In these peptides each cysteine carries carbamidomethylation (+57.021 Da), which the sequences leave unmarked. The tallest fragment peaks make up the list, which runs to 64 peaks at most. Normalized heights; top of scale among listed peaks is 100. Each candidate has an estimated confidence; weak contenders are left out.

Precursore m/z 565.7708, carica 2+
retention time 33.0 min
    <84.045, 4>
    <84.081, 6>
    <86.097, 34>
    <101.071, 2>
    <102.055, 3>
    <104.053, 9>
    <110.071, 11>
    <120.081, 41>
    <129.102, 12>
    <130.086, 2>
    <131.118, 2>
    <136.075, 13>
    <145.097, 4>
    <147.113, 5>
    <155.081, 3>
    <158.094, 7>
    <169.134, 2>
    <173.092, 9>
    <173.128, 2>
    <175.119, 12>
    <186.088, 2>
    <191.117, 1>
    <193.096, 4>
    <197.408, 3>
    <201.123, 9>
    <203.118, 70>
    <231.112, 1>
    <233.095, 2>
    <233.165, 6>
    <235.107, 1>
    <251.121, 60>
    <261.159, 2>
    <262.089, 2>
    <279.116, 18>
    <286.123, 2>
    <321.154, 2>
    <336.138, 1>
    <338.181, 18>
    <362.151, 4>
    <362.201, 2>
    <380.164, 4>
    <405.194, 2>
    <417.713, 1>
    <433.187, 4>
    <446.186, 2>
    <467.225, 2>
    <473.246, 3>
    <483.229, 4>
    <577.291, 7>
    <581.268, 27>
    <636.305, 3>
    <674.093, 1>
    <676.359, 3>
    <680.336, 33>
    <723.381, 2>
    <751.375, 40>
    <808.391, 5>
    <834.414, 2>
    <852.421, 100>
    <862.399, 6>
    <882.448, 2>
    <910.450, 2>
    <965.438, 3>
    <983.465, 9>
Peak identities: 84.045 (Imm-E-H2O) | 102.055 (Imm-E) | 104.053 (Imm-M) | 120.081 (Imm-F) | 136.075 (Imm-Y) | 145.097 (int. TA-CO) | 155.081 (int. TA-H2O) | 158.094 (y1-NH3) | 173.092 (int. TA) | 175.119 (y1) | 233.095 (int. MT) | 251.121 (a2) | 279.116 (b2) | 321.154 (y2-NH3) | 338.181 (y2) | 362.151 (b3-H2O) | 380.164 (b3) | 417.713 (y7-H2O++) | 433.187 (b4-H2O) | 467.225 (y3) | 483.229 (y8-H2O++) | 581.268 (y4) | 680.336 (y5) | 751.375 (y6) | 834.414 (y7-H2O) | 852.421 (y7) | 983.465 (y8)
Call: FMTAVNEYR
Confidence in the match: 99%
Other candidates: -
Modifications: none
Chemical formula: C50H75N13O15S
Mass error: +3.9 ppm
Matched intensity: 66%
Cleavages seen: 8 of 8
Protein match: 5'-nucleotidase (SMACR_07294, A0A8S8ZNS7)
Protein positions: 62-70
Observed mass: 1129.527 Da

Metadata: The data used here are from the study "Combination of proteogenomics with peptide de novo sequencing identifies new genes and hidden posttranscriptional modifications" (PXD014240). Organism: Sordaria macrospora. Protein digestion was performed with trypsin.